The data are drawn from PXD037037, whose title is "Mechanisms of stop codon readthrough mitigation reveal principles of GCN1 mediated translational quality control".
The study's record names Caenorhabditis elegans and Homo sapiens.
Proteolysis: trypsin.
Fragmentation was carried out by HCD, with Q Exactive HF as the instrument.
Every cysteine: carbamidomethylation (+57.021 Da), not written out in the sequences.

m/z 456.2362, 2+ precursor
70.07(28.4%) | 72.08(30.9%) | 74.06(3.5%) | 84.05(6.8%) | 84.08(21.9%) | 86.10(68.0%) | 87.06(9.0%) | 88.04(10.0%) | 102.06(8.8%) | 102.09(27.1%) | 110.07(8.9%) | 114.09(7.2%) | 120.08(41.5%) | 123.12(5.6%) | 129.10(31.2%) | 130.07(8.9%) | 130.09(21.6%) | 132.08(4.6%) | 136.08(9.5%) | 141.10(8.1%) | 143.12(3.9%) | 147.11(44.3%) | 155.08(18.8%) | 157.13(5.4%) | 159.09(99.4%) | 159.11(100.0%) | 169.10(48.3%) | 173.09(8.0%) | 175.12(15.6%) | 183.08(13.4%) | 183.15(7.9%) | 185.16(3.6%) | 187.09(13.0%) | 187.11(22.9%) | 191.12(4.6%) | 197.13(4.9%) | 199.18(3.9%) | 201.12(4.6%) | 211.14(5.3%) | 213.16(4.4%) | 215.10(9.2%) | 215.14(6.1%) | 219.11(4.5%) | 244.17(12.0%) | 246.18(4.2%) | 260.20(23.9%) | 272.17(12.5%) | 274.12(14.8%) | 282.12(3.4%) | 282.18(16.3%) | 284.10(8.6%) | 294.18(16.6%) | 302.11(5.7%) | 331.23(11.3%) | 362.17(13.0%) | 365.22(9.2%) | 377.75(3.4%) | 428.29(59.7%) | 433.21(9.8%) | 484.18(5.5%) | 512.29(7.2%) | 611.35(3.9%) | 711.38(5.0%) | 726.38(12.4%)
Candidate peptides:
* [Gln->pyro-Glu]-QADWPAIK (prob. 98%)
Elemental formula: C43H62N10O12
Precursor mass error: +3.3 ppm
Matched intensity: 45%
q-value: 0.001
Neutral mass: 910.458 Da
Stretches of unproven order: Q1-A2, D3-W4
Annotation:
| m/z | ion |
|---|---|
| 147.11 | y(1) |
| 260.20 | y(2) |
| 331.23 | y(3) |
| 428.29 | y(4) |
| 183.08 | b(2) |
| 484.18 | b(4) |
| 129.10 | y(1)-18 |
| 130.09 | y(1)-17 |
| 711.38 | y(6)-18 |
| 84.05 | a(1) |
| 155.08 | a(2) |
| 282.18 | internal PAI |
| 70.07 | imm P |
| 84.08 | imm K-17 |
| 86.10 | imm L/I |
| 88.04 | imm D |
| 159.09 | imm W |